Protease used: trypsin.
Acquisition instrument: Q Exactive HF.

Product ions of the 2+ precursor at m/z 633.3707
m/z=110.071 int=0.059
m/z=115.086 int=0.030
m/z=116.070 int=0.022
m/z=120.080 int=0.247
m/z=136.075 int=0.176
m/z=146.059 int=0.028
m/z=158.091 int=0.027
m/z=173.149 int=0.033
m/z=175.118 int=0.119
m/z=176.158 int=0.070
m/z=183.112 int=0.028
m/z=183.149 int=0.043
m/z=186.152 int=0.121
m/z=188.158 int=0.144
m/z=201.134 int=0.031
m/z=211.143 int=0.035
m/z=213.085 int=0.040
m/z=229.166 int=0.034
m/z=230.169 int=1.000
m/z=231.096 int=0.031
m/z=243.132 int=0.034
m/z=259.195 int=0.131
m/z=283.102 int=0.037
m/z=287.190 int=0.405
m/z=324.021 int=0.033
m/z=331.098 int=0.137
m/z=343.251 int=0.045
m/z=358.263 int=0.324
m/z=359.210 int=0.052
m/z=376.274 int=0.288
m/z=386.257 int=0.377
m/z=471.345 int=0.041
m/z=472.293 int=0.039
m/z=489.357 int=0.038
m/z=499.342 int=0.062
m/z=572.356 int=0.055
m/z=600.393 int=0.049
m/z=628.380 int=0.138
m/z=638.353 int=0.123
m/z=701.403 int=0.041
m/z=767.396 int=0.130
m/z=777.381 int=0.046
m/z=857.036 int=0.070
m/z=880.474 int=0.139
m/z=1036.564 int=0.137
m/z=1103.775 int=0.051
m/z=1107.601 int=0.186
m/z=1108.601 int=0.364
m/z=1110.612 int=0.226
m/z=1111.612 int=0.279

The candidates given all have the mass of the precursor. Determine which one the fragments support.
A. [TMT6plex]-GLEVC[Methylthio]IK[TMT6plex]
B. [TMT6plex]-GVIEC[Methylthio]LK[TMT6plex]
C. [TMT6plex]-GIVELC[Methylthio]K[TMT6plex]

B, peptide [TMT6plex]-GVIEC[Methylthio]LK[TMT6plex]. Ion matches (b and y): 6 for A, 10 for B and 6 for C.

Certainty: confident, 99%
Peak identities: 230.169: intact tag, 259.195: a1, 287.190: b1, 358.263: a2, 376.274: y1, 386.257: b2, 471.345: a3, 489.357: y2, 499.342: b3, 628.380: b4, 638.353: y3, 767.396: y4, 777.381: b5, 880.474: y5